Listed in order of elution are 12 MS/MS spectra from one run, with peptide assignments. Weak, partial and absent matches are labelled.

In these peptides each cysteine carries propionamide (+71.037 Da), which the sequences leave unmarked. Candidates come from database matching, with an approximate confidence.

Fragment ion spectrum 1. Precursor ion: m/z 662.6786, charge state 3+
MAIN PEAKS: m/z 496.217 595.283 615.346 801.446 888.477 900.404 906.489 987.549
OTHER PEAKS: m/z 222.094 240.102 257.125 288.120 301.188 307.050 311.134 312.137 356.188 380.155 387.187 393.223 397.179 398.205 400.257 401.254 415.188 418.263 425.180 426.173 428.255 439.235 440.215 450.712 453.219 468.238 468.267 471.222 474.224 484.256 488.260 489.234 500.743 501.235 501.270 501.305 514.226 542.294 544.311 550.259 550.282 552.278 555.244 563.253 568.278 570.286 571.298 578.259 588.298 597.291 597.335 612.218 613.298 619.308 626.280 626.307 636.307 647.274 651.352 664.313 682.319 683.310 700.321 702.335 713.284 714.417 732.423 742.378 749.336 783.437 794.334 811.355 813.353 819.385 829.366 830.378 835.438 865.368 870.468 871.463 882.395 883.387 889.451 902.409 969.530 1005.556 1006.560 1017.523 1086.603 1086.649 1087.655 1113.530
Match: no confident match

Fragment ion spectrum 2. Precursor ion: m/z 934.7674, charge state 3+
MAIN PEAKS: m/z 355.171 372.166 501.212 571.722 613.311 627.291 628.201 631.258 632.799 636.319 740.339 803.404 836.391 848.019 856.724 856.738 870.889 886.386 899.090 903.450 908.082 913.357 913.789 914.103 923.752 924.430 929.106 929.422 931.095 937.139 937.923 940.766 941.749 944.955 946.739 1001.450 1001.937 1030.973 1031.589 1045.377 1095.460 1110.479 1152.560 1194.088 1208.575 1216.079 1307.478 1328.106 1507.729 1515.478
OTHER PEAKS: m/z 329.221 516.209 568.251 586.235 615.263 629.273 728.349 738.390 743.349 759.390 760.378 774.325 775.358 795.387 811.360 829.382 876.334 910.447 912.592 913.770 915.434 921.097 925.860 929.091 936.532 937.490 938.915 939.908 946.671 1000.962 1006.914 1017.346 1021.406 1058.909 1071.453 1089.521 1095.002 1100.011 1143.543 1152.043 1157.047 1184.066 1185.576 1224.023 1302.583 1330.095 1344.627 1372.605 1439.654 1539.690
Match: AYHEQLSVAEITNACFEPANQM[Oxidation]VK with a sodium ion in place of a proton (+21.982 Da) (unlocalised) [unlikely, 35%]
Peak annotations: b3 372.17; b4 501.21; y10^2 627.29; b5 629.27; b14^2 775.36; y7 803.40; b7-18 811.36; b7 829.38; y22^3 856.74; b8-18 910.45; y8-17 915.43; precursor-17^3 929.09; y16-17^2 929.42; y16^2 937.92; y18^2 1030.97; y21-64^2 1184.07; y21^2 1216.08; y13 1539.69

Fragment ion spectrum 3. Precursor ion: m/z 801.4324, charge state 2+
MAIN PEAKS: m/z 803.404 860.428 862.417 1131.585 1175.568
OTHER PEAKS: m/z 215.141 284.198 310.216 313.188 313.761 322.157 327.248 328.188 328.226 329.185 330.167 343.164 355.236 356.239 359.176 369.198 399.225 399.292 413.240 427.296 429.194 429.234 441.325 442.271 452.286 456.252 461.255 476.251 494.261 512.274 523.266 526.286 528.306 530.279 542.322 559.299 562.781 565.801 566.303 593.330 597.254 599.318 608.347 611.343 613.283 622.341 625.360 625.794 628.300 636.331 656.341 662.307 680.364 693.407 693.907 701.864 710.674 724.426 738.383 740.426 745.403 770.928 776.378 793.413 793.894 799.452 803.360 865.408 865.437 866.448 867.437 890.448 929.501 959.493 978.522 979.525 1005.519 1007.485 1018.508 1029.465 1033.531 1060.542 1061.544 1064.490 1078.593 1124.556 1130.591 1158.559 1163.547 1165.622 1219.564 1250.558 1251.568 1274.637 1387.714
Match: LTIVDTVGFGD[Dehydrated]QINK [probable, 85%]
Molecular formula: C72H116N18O23; Share of listed intensity explained: 39%; Organism: Homo sapiens
Peak annotations: b2 215.14; b3-18 310.22; internal-IVD 328.19; b3 328.23; b4 427.30; internal-TIVD 429.23; b5 542.32; y5 599.32; b6-18 625.36; y6 656.34; b7-18 724.43; b8 799.45; y7 803.40; y8 860.43; y9 959.49; y10 1060.54; y10+i 1061.54; y11-17 1158.56; y11 1175.57; y12 1274.64; y13 1387.71

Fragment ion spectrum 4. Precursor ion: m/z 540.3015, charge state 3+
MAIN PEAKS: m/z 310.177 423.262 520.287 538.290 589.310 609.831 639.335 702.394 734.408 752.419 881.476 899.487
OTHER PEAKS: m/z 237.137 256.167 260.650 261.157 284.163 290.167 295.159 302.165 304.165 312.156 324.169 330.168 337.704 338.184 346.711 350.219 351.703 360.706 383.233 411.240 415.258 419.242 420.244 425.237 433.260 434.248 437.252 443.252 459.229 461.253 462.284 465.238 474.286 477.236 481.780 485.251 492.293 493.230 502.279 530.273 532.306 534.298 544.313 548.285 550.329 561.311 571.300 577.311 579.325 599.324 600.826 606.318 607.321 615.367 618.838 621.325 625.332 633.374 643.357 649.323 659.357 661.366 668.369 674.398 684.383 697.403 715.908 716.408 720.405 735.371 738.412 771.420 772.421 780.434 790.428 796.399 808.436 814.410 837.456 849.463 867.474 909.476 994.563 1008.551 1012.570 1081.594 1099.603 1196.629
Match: ST[Dehydrated]LVHSLFLTDLYK [unlikely, 35%]; else S[Dehydrated]TLVHSLFLTDLYK [unlikely, 25%]; else STLVHS[Dehydrated]LFLTDLYK [unlikely, 10%]
Localization is not certain.
Peak annotations for the leading candidate: internal-VH 237.14; a3 256.17; b5^2 260.65; b3 284.16; b6-18^2 295.16; b6^2 304.17; y2 310.18; internal-LTD-18 312.16; internal-VHS 324.17; internal-LTD 330.17; internal-HSL 338.18; internal-LVH 350.22; b7-18^2 351.70; b7^2 360.71; b4 383.23; y3 423.26; b8-18^2 425.24; b8^2 434.25; internal-LVHS 437.25; internal-LTDL 443.25; internal-FLTD 477.24; b9-18^2 481.78; internal-HSLF 485.25; a5 492.29; internal-TDLY 493.23; b5-18 502.28; b5 520.29; b10-18^2 532.31; precursor-18^3 534.30; y4 538.29; a6 579.33; b6-18 589.31; b6 607.32; y10-18^2 609.83; y10^2 618.84; y5-18 621.33; y5 639.34; y11-18^2 659.36; y11^2 668.37; b7-18 702.39; y12-18^2 715.91; y12-17^2 716.41; b7 720.41; y6-18 734.41; y6 752.42; b8-18 849.46; b8 867.47; y7-18 881.48; y7 899.49; y8-18 994.56; y8 1012.57; b10 1081.59; y9 1099.60; b11 1196.63

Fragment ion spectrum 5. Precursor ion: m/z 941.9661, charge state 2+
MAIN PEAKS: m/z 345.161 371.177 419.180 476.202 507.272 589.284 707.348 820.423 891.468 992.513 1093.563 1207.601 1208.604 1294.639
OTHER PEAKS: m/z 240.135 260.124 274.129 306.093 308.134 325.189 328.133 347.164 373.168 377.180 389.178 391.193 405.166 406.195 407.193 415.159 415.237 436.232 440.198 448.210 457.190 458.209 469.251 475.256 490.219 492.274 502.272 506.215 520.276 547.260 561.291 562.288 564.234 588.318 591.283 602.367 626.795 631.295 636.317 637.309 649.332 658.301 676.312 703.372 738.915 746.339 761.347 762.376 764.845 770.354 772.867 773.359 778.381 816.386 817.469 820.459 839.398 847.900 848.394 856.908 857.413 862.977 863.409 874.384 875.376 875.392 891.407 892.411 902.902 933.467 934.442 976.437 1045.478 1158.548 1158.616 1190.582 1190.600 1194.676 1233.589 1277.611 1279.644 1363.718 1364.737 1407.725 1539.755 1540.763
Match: AVCMLSNTTAIAEAW[Trp->Kynurenin]AR [probable, 85%]
Molecular formula: C79H131N23O26S2; Share of listed intensity explained: 58%
Peak annotations: internal-CM 306.09; b3 345.16; internal-CML 419.18; y3 436.23; b4 476.20; y4 507.27; a5 561.29; b5 589.28; y5 636.32; b6-18 658.30; b6 676.31; y6 707.35; y7 820.42; y15-18^2 847.90; y15-17^2 848.39; y15^2 856.91; a8 863.41; b8-17 874.38; b8 891.41; y8 891.47; y9 992.51; b10-18 1045.48; y10 1093.56; b11-18 1158.55; y11-17 1190.58; y11 1207.60; y11+i 1208.60; y12-17 1277.61; y12 1294.64; y13 1407.73

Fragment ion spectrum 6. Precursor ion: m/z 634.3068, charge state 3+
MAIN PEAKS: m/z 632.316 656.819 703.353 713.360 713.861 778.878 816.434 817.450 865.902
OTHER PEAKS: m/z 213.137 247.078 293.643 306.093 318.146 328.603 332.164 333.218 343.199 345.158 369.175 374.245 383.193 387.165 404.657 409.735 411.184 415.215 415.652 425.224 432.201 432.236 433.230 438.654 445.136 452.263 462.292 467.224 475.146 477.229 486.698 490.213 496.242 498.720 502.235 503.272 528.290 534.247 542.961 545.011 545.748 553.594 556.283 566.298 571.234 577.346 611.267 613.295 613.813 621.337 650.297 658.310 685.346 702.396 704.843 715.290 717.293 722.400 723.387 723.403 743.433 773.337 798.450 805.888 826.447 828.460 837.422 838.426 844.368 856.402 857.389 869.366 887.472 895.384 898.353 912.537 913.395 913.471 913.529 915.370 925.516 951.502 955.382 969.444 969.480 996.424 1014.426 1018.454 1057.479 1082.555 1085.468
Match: none found

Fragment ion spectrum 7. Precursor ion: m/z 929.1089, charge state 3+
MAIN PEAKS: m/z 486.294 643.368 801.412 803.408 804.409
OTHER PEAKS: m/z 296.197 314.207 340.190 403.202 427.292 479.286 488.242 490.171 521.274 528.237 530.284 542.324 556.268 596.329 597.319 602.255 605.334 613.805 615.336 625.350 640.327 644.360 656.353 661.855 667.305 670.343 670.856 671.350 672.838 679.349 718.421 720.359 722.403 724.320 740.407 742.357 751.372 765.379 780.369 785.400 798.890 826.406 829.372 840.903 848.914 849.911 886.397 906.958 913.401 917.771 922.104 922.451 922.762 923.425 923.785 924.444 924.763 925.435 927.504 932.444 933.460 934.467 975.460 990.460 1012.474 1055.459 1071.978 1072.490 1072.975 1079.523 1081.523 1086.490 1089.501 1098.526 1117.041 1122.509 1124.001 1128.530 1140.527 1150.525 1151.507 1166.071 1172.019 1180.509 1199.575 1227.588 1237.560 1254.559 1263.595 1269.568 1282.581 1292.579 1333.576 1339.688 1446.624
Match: LTVIDTPGFGD[Dehydrated]QINNENCWEPIEK [likely, 80%]
Peak annotations: b3-18 296.20; b3 314.21; internal-EPI 340.19; b4 427.29; y4 486.29; y7^2 488.24; b5 542.32; y5-18 597.32; y5 615.34; b6-18 625.35; b6 643.37; b7-18 722.40; b7 740.41; y12^2 780.37; y6 801.41; precursor-17^3 923.43; y7 975.46; y18^2 1071.98; y8-17 1072.49; y8 1089.50; b11 1098.53; y19^2 1122.51; b13 1339.69; y11 1446.62

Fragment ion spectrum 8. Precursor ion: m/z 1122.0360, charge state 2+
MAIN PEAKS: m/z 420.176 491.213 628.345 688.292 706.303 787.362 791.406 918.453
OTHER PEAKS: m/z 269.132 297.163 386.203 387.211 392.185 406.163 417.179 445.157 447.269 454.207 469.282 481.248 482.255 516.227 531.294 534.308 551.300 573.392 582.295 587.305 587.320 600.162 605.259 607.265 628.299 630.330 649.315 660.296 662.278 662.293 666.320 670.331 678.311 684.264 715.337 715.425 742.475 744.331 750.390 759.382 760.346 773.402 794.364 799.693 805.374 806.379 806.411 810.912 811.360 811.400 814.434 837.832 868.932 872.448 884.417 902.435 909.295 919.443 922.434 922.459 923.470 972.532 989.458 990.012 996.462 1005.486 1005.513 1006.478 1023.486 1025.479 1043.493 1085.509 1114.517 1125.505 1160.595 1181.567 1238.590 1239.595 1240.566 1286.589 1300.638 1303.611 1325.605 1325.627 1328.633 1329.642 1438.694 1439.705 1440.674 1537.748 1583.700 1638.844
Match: [Formyl]-DLYANTVLSGGTTMYPGIADR [probable, 90%]
Molecular formula: C97H151N25O34S; Share of listed intensity explained: 63%
Peak annotations: internal-ANTV 386.20; a3 392.19; b3 420.18; b4 491.21; y5 531.29; b5 605.26; y6 628.35; a6 678.31; b6-18 688.29; b6 706.30; y7-18 773.40; b7-18 787.36; y7 791.41; b7 805.37; y16-18^2 810.91; y16-17^2 811.40; b8 918.45; y8 922.43; b9 1005.49; y9-17 1006.48; y9 1023.49; y11 1181.57; y12 1238.59; b13-18 1303.61; y13 1325.61; y14 1438.69; y14+i 1439.71; y15 1537.75; y16 1638.84

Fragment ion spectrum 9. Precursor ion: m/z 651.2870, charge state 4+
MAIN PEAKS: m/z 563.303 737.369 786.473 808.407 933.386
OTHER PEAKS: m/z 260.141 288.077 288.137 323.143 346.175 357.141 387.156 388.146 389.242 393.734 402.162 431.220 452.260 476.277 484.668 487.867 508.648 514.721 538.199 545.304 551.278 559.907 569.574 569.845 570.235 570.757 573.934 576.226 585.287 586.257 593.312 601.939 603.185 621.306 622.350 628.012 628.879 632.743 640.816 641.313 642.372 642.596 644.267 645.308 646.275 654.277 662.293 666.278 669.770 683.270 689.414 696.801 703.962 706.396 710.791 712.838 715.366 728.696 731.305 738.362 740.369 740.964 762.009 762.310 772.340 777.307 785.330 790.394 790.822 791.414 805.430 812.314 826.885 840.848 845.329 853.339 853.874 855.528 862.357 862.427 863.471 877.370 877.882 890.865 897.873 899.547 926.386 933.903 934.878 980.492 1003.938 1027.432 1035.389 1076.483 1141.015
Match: LCYVALDFEQEMATAASSSSLEK, carrying a calcium ion in place of two protons (+37.947 Da) at an undetermined site [probable, 90%]
Peak annotations: a2 260.14; b2 288.14; y3 389.24; y9-18^2 431.22; y4 476.28; y5-18 545.30; y5 563.30; a5 593.31; b5 621.31; y7 737.37; y8-18 790.39; y8 808.41; y9-17 862.43; y16^2 877.37; y17^2 934.88; y10 980.49; y20^2 1076.48

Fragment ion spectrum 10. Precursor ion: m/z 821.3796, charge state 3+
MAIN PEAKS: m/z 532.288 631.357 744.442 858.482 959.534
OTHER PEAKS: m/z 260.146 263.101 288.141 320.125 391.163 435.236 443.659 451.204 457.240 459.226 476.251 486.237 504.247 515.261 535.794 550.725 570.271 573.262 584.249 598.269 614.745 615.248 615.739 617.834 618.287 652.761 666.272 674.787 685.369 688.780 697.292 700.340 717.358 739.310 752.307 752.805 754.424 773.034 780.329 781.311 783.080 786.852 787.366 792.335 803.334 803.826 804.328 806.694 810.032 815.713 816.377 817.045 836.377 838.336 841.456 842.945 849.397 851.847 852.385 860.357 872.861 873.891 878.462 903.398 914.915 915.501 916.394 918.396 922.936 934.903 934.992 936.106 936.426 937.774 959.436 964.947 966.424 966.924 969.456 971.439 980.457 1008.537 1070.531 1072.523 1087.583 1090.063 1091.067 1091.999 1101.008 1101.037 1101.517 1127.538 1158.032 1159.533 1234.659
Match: FDGALNVDLTEFQTNLVPYPR and an iron(III) ion in place of three protons (+52.911 Da), position not fixed by the fragments [probable, 90%]
Peak annotations: b2 263.10; b3 320.13; b4 391.16; y3 435.24; internal-QTNL 457.24; a5 476.25; b5-18 486.24; b5 504.25; y4-17 515.26; y4 532.29; y10^2 617.83; b6 618.29; y5 631.36; b7 717.36; y6 744.44; y7-17 841.46; y7 858.48; y8 959.53; y16-17^2 971.44; y9 1087.58; y19-17^2 1092.00; y20^2 1158.03; y10 1234.66

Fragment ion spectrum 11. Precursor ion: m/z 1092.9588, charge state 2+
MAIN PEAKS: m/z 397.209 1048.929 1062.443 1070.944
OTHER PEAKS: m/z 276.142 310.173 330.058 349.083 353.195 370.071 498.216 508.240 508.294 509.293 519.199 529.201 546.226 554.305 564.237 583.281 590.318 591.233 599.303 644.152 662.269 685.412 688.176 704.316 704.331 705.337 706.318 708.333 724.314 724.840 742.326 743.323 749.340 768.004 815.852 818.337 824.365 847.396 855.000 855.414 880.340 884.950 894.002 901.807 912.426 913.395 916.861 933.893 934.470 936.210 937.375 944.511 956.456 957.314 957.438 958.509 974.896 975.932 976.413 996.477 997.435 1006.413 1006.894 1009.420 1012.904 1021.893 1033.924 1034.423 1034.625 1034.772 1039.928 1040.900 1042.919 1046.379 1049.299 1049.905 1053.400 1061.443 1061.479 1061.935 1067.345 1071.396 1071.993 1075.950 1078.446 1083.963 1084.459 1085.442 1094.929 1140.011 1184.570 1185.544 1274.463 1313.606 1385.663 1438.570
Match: TAFDEAIAELDTLSEESYK with an iron(III) ion in place of three protons (+52.911 Da) (unlocalised) [probable, 90%]
Organism: Homo sapiens
Peak annotations: y2 310.17; y3 397.21; y4-18 508.24; b6 688.18; y6-18 724.31; y6 742.33; y7 855.41; y8 956.46; y17^2 1006.89; y18-17^2 1033.92; y18-17^2+i 1034.42; precursor-18^2 1083.96; precursor-17^2 1084.46; y10 1184.57; y11 1313.61

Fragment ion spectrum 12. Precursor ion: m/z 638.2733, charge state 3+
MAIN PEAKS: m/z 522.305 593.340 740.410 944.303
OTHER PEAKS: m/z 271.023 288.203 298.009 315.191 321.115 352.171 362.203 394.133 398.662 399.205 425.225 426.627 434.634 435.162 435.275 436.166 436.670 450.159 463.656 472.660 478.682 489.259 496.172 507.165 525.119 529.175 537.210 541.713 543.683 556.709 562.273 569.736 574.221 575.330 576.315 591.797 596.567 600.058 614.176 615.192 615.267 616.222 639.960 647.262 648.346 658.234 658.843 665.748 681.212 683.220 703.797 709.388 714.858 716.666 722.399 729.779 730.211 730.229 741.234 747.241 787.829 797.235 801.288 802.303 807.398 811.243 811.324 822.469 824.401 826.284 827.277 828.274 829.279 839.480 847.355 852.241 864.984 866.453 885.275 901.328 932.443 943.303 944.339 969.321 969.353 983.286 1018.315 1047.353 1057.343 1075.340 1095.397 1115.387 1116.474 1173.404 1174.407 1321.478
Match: FGVEQDVDMVFASFIR with an iron(III) ion in place of three protons (+52.911 Da); the site is not settled [probable, 90%]
Organism: Homo sapiens
Peak annotations: y2 288.20; y3 435.28; y4 522.31; y9^2 569.74; y5-18 575.33; y5-17 576.32; y5 593.34; y6-18 722.40; y6 740.41; y7 839.48; b8 943.30; b10 1173.40

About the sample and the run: Source organism: Homo sapiens. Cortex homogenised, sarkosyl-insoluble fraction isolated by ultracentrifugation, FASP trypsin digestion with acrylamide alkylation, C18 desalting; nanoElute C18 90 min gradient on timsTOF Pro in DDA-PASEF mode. Recorded for this sample: material: cerebral cortex; clinical group: chronic traumatic encephalopathy; extract: sarkosyl-insoluble fraction. The protease here was trypsin. Tandem mass spectra were obtained on timsTOF Pro.